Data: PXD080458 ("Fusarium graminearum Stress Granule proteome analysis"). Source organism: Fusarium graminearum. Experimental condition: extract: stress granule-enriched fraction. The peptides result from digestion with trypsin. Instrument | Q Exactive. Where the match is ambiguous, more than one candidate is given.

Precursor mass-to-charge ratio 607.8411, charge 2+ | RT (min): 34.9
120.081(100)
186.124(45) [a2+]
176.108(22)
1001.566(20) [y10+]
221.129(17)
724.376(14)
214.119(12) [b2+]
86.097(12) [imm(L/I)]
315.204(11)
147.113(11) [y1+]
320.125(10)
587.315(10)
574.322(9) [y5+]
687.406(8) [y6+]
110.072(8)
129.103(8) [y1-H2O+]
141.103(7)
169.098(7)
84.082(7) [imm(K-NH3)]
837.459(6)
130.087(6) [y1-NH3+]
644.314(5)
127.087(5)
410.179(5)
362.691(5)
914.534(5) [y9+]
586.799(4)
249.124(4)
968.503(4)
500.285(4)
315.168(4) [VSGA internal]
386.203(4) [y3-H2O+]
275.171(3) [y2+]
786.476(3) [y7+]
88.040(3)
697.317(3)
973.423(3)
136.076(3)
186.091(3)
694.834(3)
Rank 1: NVSGAVIGLEQK 99%
Formula: C52H91N15O18 | Precursor mass error: +0.8 ppm | Backbone bonds with an ion: 7 of 11 | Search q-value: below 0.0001 | Protein match: Trehalose-6-phosphate synthase (FUG_LOCUS356013, A0A2H3G470) | Residues: 491-502 | Precursor neutral mass: 1213.668 Da | Order not shown by the fragments: N1-V2, G4-A5, G8-E10